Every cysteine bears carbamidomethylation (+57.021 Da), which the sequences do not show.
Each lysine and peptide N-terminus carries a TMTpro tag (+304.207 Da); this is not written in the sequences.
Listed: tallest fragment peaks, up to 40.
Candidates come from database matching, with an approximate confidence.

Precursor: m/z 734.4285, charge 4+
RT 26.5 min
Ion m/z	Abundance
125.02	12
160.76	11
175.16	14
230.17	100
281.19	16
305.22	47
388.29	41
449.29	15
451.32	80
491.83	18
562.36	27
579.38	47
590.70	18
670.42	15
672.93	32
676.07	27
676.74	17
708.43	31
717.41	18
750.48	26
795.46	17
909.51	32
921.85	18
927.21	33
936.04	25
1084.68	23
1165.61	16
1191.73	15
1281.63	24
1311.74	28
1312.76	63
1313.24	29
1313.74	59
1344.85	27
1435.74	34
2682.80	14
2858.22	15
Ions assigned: 305.22 (intact tag) | 451.32 (y1) | 562.36 (y2-NH3) | 579.38 (y2) | 676.07 (b11^3) | 708.43 (y3) | 750.48 (b5^2) | 795.46 (y4) | 909.51 (y5) | 1435.74 (y11)
ID: KCIGKPGGSLDNSEQK (90%)
Calculated monoisotopic mass: 2933.6751 Da
Precursor mass error: +3.3 ppm
Bond coverage: 6 of 15
Protein: Mitochondrial import inner membrane translocase subunit Tim13 (Timm13, P62075)
Residues the ladder does not order: K1-K5, P6-D11

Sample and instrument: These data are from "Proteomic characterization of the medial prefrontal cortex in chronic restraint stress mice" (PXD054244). The sample analysed here came from Mus musculus. The sample: material: medial prefrontal cortex. The proteins had been digested by trypsin. Instrument of acquisition: Orbitrap Fusion Lumos.